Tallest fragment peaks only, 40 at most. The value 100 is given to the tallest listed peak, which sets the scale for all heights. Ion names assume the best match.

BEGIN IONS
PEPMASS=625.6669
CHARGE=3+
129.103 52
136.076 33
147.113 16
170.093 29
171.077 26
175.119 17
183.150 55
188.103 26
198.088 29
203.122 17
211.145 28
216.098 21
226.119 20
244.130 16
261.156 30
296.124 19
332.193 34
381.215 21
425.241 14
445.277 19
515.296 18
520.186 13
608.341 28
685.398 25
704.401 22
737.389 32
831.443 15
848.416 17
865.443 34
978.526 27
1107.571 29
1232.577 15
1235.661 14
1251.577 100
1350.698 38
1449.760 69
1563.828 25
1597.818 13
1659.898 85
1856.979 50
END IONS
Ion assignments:
147.113 y1 +K
261.156 y2 +N
332.193 y3 +A
445.277 y4 +L
608.341 y5 +Y
737.389 y6 +E
865.443 y7 +Q
978.526 y8 +I
1107.571 y9 +E
1235.661 y10 +K
1350.698 y11 +D
1449.760 y12 +V
1659.898 y14 +PI
216.098 b2 +QS
129.103 y1-H2O
244.130 y2-NH3
848.416 y7-NH3
198.088 b2-H2O
296.124 b3-NH3
1597.818 b14-NH3
188.103 a2
183.150 internal PI-CO
211.145 internal PI
425.241 internal PIVD
136.076 immonium Y
Sequence: QSPIVDKEIQEYLANK
Confidence: 99%
Modified residues: none; Formula: C83H135N21O28; Precursor error: +0.2 ppm; Bond coverage: 13 of 15; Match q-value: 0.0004; Protein match: UDP-glucose 6-dehydrogenase (ugd, A0A7H8UG15); Taxon: Enterobacter cloacae; Measured neutral mass: 1873.979 Da; Order taken from the database: Q1-S2, P3-I4

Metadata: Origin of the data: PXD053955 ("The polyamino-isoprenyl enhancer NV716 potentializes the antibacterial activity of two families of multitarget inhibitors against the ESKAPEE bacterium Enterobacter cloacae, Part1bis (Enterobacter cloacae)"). The sample material stems from Enterobacter cloacae. Conditions of this sample: strain: ATCC 23355; material: cell lysate; extract: streptavidin enrichment of click-labelled proteins. The digest was prepared with trypsin. Instrument | Q Exactive Plus. Processing: isotope clusters collapsed and converted to charge 1; other peaks left as measured.